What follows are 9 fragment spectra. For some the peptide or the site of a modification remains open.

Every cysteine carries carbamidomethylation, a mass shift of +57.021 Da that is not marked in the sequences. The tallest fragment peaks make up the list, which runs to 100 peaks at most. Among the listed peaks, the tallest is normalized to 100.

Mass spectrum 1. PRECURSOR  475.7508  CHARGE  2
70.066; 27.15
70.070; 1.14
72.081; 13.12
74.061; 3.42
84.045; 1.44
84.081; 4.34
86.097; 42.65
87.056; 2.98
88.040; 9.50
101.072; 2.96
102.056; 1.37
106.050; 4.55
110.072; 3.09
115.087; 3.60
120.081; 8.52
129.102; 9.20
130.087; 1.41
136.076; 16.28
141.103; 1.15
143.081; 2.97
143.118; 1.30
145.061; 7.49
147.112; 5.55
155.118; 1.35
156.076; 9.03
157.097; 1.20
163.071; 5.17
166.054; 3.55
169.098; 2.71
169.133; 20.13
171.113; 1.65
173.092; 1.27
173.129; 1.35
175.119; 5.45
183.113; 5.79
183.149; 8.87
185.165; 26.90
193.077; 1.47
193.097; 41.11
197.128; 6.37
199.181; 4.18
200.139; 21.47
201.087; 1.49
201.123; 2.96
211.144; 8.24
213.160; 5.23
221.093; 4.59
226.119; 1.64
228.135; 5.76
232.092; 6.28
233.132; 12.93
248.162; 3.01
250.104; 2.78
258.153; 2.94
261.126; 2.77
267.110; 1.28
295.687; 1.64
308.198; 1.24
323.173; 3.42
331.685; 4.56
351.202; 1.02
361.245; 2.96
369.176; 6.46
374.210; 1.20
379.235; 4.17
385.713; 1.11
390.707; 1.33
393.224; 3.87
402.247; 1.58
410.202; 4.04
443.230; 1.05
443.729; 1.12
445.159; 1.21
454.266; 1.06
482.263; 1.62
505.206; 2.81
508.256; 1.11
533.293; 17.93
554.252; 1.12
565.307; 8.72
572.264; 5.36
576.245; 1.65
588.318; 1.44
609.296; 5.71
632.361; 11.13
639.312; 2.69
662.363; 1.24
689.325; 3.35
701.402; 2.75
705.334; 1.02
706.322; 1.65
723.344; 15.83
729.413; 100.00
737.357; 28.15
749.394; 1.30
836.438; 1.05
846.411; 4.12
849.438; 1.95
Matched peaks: y1 +K (147.112) | y2 +T (248.162) | y3 +I (361.245) | y5 +GD (533.293) | y6 +V (632.361) | y7 +P (729.413) | b2 +GY (221.093) | y1-H2O (129.102) | y1-NH3 (130.087) | a2 (193.097) | VG internal (157.097) | PV-CO internal (169.133) | PV internal (197.128) | YP internal (261.126) | PVGD internal (369.176) | PVGDI internal (482.263) | immonium P (70.066) | immonium V (72.081) | immonium T (74.061) | immonium K-NH3 (84.081) | immonium L/I (86.097) | immonium D (88.040) | immonium Y (136.076)
Candidate sequences:
- GYPVGDITK at M+1	high, 98%

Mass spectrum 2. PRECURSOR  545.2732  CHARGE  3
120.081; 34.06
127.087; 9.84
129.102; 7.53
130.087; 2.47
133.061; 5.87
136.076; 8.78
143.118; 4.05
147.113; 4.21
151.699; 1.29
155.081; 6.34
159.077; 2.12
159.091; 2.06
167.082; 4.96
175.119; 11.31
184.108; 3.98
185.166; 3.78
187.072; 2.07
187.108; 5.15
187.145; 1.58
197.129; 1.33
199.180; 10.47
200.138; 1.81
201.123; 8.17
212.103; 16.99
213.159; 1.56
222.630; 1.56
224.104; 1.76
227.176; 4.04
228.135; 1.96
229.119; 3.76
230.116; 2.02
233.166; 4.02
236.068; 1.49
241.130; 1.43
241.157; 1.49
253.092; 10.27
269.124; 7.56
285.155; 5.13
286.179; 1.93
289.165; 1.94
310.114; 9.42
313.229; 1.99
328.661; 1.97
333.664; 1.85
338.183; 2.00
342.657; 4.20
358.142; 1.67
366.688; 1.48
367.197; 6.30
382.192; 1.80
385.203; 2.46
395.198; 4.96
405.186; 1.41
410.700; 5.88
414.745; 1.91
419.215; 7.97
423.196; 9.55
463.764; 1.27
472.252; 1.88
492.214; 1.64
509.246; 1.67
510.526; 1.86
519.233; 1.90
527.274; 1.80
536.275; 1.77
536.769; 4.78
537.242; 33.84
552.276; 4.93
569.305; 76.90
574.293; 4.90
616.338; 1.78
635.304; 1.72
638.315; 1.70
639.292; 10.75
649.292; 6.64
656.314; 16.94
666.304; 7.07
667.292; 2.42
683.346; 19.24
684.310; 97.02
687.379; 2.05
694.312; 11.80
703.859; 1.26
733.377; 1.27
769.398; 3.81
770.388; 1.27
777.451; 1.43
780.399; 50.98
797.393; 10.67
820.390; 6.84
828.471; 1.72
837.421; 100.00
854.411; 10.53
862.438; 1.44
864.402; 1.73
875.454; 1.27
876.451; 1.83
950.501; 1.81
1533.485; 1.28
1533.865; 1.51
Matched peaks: y1 +R (175.119) | y4 +D[-18.0106]SI (472.252) | y5 +P (569.305) | y5^2 (285.155) | y6 +N (683.346) | y7 +P (780.399) | y8 +G (837.421) | y8^2 (419.215) | y9 +I (950.501) | b2 +DH (253.092) | b3 +G (310.114) | b4 +I (423.196) | b4^2 (212.103) | b5 +N (537.242) | b5^2 (269.124) | b6 +F (684.310) | b6^2 (342.657) | b7 +I (797.393) | b8 +G (854.411) | y5-NH3 (552.276) | y6-NH3^2 (333.664) | y7-NH3^2 (382.192) | y8-NH3 (820.390) | y8-NH3^2 (410.700) | b4-H2O (405.186) | b5-H2O (519.233) | b6-H2O (666.304) | a5 (509.246) | a6 (656.314) | a7 (769.398) | GP-CO internal (127.087) | GP internal (155.081) | IN-CO internal (200.138) | SI internal (201.123) | IN internal (228.135) | immonium F (120.081)
Candidate sequences:
- DHGINFIGPNPD[-18.0106]SIR	medium, 75%
- DHGINFIGPNPDS[-18.0106]IR	very low, 15%
Same sequence; the site is what is uncertain.

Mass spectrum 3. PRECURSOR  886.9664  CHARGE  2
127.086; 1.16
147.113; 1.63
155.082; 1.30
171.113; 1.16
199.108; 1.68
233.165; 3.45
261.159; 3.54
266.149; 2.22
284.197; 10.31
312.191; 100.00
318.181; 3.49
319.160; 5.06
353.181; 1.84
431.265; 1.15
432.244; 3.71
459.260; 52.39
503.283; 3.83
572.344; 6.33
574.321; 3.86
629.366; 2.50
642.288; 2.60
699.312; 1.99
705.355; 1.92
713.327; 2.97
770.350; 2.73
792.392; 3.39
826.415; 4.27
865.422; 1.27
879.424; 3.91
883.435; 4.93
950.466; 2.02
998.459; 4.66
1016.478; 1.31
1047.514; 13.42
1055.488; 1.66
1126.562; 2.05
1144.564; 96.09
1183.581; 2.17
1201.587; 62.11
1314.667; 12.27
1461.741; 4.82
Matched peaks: y1 +K (147.113) | y3 +GD (319.160) | y4 +L (432.244) | y5 +A (503.283) | y6 +A (574.321) | y7 +M (705.355) | y8 +S (792.392) | y9 +S (879.424) | y10 +A (950.466) | y11 +P (1047.514) | y12 +P (1144.564) | y13 +G (1201.587) | y14 +L (1314.667) | y15 +F (1461.741) | b2 +[+27.9949]-GI (199.108) | b3 +I (312.191) | b4 +F (459.260) | b5 +L (572.344) | b6 +G (629.366) | y12-H2O (1126.562) | y13-H2O (1183.581) | a2 (171.113) | a3 (284.197) | a4 (431.265) | GP-CO internal (127.086) | GP internal (155.082) | IF-CO internal (233.165) | IF internal (261.159) | PPA internal (266.149) | FLG internal (318.181) | PPAS internal (353.181)
Candidate sequences:
- [+27.9949]-GIIFLGPPASSMAALGDK	fairly high, 90%

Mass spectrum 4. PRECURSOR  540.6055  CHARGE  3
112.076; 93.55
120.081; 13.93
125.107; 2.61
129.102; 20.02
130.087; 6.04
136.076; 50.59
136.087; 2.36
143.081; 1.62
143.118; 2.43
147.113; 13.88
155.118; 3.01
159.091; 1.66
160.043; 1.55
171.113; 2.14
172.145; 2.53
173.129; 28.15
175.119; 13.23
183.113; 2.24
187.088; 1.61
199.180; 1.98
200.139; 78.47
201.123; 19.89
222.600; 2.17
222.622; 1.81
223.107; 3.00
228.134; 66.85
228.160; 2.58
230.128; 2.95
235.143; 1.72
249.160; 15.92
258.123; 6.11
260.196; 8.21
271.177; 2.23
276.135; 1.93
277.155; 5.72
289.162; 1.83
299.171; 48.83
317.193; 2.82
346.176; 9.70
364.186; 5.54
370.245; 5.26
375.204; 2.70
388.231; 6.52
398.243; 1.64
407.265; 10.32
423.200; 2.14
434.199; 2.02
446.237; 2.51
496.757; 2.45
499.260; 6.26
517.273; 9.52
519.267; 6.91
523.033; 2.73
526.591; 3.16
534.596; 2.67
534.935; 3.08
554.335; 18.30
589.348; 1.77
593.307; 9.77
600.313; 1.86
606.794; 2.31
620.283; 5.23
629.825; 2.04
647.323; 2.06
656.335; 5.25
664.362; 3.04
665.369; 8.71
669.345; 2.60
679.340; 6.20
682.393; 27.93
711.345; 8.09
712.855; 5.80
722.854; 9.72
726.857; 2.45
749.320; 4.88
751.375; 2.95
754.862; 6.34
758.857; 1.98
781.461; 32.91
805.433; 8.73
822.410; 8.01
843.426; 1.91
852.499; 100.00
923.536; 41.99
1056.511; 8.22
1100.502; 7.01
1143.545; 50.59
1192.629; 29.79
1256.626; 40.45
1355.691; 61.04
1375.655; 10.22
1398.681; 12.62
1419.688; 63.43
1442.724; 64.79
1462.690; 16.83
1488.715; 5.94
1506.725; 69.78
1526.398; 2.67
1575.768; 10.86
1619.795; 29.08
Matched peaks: no ion series assigned
Candidate sequences: unknown

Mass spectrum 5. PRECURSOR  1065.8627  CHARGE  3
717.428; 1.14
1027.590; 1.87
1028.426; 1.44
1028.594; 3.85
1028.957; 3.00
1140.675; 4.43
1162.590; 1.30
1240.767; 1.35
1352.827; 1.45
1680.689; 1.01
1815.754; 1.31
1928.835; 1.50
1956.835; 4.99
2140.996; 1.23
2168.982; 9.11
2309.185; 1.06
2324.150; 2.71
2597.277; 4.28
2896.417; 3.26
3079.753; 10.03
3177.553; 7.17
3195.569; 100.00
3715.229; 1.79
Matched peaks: y7 (717.428) | y10 +PNV (1027.590) | y11 +I (1140.675) | y13 +LV (1352.827) | y22 (2324.150) | y22^2 (1162.590) | y24 +CI (2597.277) | y27 +EAV (2896.417) | b16 (1680.689) | b18 +YL (1956.835) | b20 +VI (2168.982) | a18 (1928.835) | a20 (2140.996) | prec (3195.569)
Candidate sequences:
- LADEAVCIGEAPSNQSYLVIPNVLSAAISR with a potassium ion in place of a proton (+37.956 Da); the site is not settled	low, 40%
- other	low, 60%

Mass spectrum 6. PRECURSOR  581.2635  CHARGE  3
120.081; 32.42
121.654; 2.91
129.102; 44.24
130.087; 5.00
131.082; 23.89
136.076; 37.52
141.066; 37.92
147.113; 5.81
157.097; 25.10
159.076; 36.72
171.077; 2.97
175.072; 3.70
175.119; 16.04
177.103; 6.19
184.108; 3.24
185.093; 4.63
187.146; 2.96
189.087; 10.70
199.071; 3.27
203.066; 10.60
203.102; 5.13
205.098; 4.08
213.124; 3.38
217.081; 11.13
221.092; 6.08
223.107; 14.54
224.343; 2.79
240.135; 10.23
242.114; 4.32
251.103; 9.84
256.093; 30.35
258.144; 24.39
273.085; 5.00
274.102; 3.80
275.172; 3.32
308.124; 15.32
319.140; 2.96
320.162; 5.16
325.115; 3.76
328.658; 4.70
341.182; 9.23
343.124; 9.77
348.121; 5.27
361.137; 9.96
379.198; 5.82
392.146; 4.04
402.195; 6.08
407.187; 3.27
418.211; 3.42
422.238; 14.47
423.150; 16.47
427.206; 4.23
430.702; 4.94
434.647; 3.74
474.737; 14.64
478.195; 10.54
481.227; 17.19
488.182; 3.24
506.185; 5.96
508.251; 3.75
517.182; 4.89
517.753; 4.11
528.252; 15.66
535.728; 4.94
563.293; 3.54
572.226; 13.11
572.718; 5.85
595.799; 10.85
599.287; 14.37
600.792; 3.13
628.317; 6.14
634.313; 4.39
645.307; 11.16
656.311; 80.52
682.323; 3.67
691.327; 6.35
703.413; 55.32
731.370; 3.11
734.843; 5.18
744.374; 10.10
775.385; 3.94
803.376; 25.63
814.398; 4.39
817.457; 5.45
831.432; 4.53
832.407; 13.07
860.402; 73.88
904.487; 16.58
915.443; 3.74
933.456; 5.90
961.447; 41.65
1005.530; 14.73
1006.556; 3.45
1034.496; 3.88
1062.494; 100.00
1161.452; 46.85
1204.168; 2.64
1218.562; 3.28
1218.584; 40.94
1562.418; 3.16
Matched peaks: y1 +R (175.119) | y3 +S[+27.9949]H (427.206) | y4 +T (528.252) | y5 +A (599.287) | y6 +G (656.311) | y6^2 (328.658) | y7 +F (803.376) | y7^2 (402.195) | y8 +G (860.402) | y8^2 (430.702) | y9 +T (961.447) | y9^2 (481.227) | y10 +T (1062.494) | y12 +GV (1218.584) | y13^2 +Y (691.327) | y14^2 +S (734.843) | b2 +GT (159.076) | b3 +D (274.102) | b4 +S (361.137) | y3-H2O^2 (205.098) | y12-H2O^2 (600.792) | y13-H2O^2 (682.323) | b2-H2O (141.066) | b3-H2O (256.093) | b4-H2O (343.124) | b5-H2O (506.185) | a2 (131.082) | GV-CO internal (129.102) | GV internal (157.097) | DS-CO internal (175.072) | TT-H2O internal (185.093) | TD-CO internal (189.087) | TD-H2O internal (199.071) | DS internal (203.066) | TT internal (203.102) | TD internal (217.081) | YG internal (221.092) | SY-CO internal (223.107) | GVT-H2O internal (240.135) | SY internal (251.103) | GVT internal (258.144) | SYG internal (308.124) | YGV internal (320.162) | DSYG internal (423.150) | immonium F (120.081) | immonium Y (136.076)
Candidate sequences:
- GTDSYGVTTGFGATS[+27.9949]HR	fairly high, 85%
- other	very low, 15%

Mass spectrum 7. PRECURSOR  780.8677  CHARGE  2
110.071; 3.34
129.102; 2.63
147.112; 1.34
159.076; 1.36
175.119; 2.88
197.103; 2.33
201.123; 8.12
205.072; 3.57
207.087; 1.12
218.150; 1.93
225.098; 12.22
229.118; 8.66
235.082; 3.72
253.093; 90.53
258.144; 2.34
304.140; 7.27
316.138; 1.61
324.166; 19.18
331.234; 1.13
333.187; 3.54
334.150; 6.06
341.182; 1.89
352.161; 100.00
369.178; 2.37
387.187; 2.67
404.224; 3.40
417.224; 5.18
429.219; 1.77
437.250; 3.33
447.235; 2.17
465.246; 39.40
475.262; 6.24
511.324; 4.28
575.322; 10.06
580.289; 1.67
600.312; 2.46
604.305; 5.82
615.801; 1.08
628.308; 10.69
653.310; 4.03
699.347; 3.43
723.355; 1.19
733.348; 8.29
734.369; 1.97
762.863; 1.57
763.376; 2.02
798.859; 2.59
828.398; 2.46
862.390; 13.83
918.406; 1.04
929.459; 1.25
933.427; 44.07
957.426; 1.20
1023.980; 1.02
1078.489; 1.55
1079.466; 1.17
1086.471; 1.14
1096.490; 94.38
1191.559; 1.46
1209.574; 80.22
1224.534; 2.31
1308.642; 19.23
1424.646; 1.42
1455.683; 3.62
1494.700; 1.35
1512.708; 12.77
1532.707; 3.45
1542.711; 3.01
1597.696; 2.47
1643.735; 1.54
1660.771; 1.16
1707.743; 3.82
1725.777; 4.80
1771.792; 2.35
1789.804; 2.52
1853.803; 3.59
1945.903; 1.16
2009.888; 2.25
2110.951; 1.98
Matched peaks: y1 +R (175.119) | y3 +GT (333.187) | y4 +A (404.224) | y5 +A (475.262) | y6 +E (604.305) | y7 +E (733.348) | y8 +E (862.390) | y9 +A (933.427) | y10 +Y (1096.490) | y11 +I (1209.574) | y12 +V (1308.642) | y13^2 +H (723.355) | b2 +S[+27.9949]H (253.093) | b3 +V (352.161) | b4 +I (465.246) | b5 +Y (628.308) | b6 +A (699.347) | b8 +EE (957.426) | b9 +E (1086.471) | y10-H2O (1078.489) | y10-NH3 (1079.466) | y11-H2O (1191.559) | b2-H2O (235.082) | b3-H2O (334.150) | b4-H2O (447.235) | a2 (225.098) | a3 (324.166) | a4 (437.250) | a5 (600.312) | GT internal (159.076) | immonium H (110.071)
Candidate sequences:
- S[+27.9949]HVIYAEEEAAGTR	low, 45%
- [+27.9949]-SHVIYAEEEAAGTR	low, 40%
Same sequence; the site is what is uncertain.

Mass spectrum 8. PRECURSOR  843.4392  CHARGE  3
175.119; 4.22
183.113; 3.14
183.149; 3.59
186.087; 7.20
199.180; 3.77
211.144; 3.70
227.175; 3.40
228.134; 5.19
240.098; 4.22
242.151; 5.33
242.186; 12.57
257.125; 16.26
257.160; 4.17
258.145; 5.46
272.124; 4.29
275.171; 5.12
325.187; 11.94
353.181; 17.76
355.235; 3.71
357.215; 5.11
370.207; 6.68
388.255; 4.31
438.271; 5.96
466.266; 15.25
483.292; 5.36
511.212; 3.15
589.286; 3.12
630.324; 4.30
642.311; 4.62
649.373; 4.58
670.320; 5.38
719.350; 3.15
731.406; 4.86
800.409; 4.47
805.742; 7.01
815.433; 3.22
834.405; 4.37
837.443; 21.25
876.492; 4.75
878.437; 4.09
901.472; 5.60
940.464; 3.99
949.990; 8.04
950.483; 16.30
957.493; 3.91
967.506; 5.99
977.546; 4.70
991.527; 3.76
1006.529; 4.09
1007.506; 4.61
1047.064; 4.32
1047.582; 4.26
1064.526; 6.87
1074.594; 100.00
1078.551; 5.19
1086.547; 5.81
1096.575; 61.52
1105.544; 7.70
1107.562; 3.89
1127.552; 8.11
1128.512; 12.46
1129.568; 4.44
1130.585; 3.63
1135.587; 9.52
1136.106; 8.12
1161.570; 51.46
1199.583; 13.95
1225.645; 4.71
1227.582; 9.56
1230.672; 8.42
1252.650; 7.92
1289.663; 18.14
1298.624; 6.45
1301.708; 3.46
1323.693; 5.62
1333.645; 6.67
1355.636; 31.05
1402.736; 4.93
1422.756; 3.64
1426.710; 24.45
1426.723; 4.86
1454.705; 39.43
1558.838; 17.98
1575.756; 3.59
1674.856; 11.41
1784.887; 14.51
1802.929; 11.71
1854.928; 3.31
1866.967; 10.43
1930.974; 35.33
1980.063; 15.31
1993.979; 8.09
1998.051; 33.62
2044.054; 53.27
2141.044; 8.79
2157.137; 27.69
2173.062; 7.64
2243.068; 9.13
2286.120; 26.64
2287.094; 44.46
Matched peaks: no ion series assigned
Candidate sequences: not identified

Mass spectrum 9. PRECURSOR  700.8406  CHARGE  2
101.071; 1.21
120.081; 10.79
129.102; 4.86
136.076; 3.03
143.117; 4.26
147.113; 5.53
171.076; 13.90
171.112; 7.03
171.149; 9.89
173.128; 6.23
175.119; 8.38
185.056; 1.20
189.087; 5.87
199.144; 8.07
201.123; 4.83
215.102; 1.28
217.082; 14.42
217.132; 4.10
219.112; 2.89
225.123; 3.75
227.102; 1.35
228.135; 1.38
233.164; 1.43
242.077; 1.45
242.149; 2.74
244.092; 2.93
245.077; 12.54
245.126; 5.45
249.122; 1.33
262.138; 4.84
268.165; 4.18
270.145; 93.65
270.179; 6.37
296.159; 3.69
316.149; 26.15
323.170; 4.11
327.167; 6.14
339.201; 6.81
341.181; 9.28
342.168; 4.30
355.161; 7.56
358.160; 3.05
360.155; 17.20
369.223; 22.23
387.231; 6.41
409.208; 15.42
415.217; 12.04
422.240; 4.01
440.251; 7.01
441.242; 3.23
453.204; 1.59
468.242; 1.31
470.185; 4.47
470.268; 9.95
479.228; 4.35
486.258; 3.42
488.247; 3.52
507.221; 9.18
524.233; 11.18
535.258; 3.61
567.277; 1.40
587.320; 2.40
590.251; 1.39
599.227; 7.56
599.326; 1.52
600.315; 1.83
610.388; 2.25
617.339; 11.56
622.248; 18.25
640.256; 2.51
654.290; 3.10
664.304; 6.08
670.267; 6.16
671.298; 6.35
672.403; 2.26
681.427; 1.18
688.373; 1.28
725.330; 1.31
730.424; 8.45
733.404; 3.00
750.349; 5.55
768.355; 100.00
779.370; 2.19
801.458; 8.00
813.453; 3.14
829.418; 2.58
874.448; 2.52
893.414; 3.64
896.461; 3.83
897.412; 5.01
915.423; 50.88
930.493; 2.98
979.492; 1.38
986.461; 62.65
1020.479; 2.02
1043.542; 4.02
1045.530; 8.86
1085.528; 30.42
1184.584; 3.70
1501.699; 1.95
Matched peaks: y1 +K (147.113) | y2 +D (262.138) | y3 +F (409.208) | y4 +D (524.233) | y5 +F (671.298) | y6 +P (768.355) | y7 +F (915.423) | y8 +A (986.461) | y9 +V (1085.528) | y10 +V (1184.584) | b2 +[+27.9949]-TS (217.082) | b3 +V (316.149) | b4 +V (415.217) | b5 +A (486.258) | y1-H2O (129.102) | y6-H2O (750.349) | y7-H2O (897.412) | b5-H2O (468.242) | a2 (189.087) | VA-CO internal (143.117) | VA internal (171.112) | VV-CO internal (171.149) | VV internal (199.144) | FP-CO internal (217.132) | AF internal (219.112) | FP internal (245.126) | VVA internal (270.179) | PFD internal (360.155) | FPFD internal (507.221) | PFDFD internal (622.248) | immonium F (120.081)
Candidate sequences:
- [+27.9949]-TSVVAFPFDFDK	medium, 65%
- TS[+27.9949]VVAFPFDFDK	very low, 15%
- T[+27.9949]SVVAFPFDFDK	very low, 10%
Same sequence; the site is what is uncertain.

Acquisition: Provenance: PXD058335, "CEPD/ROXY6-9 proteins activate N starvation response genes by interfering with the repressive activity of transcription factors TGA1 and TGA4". Taxon: Arabidopsis thaliana. Protease: trypsin. Acquired on Q Exactive HF. Fragment peaks have been charge-reduced to 1+ wherever their charge could be determined.